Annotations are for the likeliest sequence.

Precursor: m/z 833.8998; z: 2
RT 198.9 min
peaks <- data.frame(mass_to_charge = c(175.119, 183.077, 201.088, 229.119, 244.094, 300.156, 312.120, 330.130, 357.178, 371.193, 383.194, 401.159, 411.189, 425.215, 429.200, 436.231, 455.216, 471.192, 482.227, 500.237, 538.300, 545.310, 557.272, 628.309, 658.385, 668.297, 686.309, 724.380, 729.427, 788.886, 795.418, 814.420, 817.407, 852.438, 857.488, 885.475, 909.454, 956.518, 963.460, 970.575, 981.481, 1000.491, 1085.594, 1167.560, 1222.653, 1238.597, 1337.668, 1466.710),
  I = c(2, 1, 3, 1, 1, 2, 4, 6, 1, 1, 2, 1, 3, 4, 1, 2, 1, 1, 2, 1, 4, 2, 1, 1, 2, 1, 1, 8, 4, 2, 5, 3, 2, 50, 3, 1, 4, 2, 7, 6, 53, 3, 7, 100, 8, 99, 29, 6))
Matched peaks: 175.119 (y1); 425.215 (y3); 538.300 (y4); 724.380 (y5); 795.418 (y6); 852.438 (y7); 981.481 (y8); 1167.560 (y9); 1238.597 (y10); 1337.668 (y11); 1466.710 (y12); 201.088 (b2); 330.130 (b3); 429.200 (b4); 500.237 (b5); 183.077 (b2-H2O); 312.120 (b3-H2O); 411.189 (b4-H2O); 482.227 (b5-H2O); 229.119 (int EV); 300.156 (int AEV); 371.193 (int AEVA)
Peptide: EAEVAWEGAWLSYR
Confidence: 99%
Theoretical neutral mass: 1665.7787 Da
Error: +3.8 ppm
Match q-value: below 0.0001
Observed mass: 1665.785 Da
Likely also present: NELM[Oxidation]YQLEQDHDLQAILQER [z=3] - 244.094 (b2); 357.178 (b3); 658.385 (y5); 729.427 (y6); 857.488 (y7); 970.575 (y8); 1085.594 (y9); 1222.653 (y10)

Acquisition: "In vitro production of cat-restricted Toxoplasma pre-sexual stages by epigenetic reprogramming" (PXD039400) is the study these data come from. The study covers Homo sapiens and Toxoplasma gondii RH. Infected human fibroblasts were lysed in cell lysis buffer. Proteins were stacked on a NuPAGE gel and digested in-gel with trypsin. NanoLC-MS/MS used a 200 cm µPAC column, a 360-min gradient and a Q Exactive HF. Experimental condition: strain: RH AP2XII-1 mAID / AP2XI-2 mAID; material: infected human foreskin fibroblast cells; genotype: AP2XII-1 and AP2XI-2 conditional double knockdown (auxin-inducible degron); treatment: indole-3-acetic acid (AP2 depletion); time: 48 h; medium: DMEM with 10% fetal bovine serum. Digestion was done with trypsin. Spectra from Q Exactive HF.